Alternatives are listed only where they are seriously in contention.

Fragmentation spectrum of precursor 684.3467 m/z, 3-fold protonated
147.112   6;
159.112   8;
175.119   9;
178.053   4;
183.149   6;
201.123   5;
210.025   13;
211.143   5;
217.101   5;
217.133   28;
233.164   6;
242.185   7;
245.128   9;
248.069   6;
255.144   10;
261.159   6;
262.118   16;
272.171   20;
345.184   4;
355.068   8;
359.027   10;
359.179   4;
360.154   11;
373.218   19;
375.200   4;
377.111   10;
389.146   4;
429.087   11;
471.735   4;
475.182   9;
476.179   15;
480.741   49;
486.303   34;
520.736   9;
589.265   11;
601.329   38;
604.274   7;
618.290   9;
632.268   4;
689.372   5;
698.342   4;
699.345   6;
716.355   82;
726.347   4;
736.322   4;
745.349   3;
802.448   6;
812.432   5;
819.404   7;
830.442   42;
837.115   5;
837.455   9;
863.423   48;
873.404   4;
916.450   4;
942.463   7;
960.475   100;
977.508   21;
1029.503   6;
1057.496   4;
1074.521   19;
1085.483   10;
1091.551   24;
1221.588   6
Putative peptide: IKSC(+57.02)EVLFNPFDDITPR
Confidence: confident
Calculated monoisotopic mass: 2050.0194 Da; Intensity explained: 77%; Cleavages seen: 14 of 16; Protein: Spliceosome-associated protein CWC27 homolog (Cwc27, Q3TKY6); Position in protein: 161-177; Taxon: Mus musculus
Ion assignments:
mz,ion
175.119,y1+
233.164,internal LF-CO
242.185,b2+
245.128,b4++
248.069,internal SC(+57.02)
255.144,y2-NH3+
261.159,internal LF
262.118,internal FN
272.171,y2+
359.179,b6++
360.154,internal PFD
373.218,y3+
375.200,internal LFN
377.111,internal SC(+57.02)E
389.146,internal C(+57.02)EV
471.735,y8-H2O++
475.182,internal PFDD
476.179,internal SC(+57.02)EV
480.741,y8++
486.303,y4+
601.329,y5+
618.290,b5+
698.342,y6-H2O+
699.345,b6-H2O+
716.355,y6+
802.448,a7+
812.432,b7-H2O+
830.442,b7+
863.423,y7+
942.463,y8-H2O+
960.475,y8+
977.508,b8+
1057.496,y9-NH3+
1074.521,y9+
1091.551,b9+
1221.588,y10+

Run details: Source organism: Mus musculus. Recorded for this sample: strain: E14TG2a embryonic stem cells; material: nuclear extract; genotype: control (no tagged E2F6); treatment: anti-HA immunoprecipitation. Instrument = Q Exactive Plus.